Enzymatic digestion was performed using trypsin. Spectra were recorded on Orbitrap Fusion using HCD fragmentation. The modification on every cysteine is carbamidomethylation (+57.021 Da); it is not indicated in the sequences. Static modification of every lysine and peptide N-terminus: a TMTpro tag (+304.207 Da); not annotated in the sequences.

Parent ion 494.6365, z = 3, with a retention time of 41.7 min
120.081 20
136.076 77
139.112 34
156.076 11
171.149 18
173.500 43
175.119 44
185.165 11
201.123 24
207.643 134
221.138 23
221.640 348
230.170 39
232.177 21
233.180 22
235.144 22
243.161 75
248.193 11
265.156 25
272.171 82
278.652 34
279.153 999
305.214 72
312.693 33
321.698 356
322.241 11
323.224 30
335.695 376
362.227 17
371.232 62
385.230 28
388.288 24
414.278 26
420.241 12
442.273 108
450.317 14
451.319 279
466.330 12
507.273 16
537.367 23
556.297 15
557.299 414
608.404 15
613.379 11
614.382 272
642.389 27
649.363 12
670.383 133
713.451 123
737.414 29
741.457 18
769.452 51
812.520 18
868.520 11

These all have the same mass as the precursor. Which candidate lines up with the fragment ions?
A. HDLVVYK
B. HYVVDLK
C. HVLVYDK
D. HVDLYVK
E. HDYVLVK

A = HDLVVYK. The matched b and y ions number 13 for A, 3 for B, 3 for C, 6 for D and 5 for E.

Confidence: very strong, 99%
Ions assigned: 279.15: b2²⁺; 557.30: b2; 335.70: b3²⁺; 221.64: b1²⁺; 451.32: y1; 614.38: y2; 670.38: b3; 713.45: y3; 442.27: b1; 136.08: immonium Y; 305.21: whole tag; 769.45: b4; 385.23: b4²⁺; 642.39: a3; 414.28: a1; 741.46: a4; 812.52: y4; 868.52: b5